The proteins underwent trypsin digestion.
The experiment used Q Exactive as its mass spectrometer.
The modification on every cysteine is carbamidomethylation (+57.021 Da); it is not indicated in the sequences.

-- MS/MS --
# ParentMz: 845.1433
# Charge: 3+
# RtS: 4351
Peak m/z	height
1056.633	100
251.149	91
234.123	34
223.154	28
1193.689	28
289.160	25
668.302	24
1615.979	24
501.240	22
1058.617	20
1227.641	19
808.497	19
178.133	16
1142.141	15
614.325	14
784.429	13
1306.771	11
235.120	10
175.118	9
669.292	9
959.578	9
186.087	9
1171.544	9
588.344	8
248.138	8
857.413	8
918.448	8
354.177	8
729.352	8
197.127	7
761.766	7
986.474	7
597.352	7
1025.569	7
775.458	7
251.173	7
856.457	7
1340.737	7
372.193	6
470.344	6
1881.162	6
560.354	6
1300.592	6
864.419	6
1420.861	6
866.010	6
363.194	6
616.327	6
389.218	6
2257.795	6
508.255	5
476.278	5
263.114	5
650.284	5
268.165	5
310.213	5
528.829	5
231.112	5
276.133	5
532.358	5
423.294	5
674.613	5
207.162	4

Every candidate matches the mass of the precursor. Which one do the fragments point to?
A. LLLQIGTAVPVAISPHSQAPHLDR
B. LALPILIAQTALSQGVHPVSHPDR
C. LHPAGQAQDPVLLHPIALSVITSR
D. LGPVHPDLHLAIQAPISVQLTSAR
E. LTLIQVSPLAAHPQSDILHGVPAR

It is C, LHPAGQAQDPVLLHPIALSVITSR. Series b and y, matched ions: 1 for A, 1 for B, 20 for C, 2 for D and 1 for E.

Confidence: 0.99
Ion assignments: 175.118 is y1; 186.087 is internal-GQ; 197.127 is internal-PV; 223.154 is a2; 251.149 is b2; 310.213 is internal-PVL; 354.177 is internal-PAGQ; 363.194 is y3; 423.294 is internal-PVLL; 476.278 is y4; 508.255 is b10^2; 528.829 is y10^2; 560.354 is internal-PVLLH; 588.344 is y11-H2O^2; 597.352 is y11^2; 614.325 is b12^2; 761.766 is y22^3; 775.458 is y7; 808.497 is y15^2; 866.010 is y16^2; 918.448 is b9; 959.578 is y9; 1056.633 is y10; 1142.141 is y22^2; 1193.689 is y11; 1227.641 is b12; 1306.771 is y12; 1340.737 is b13; 1615.979 is y15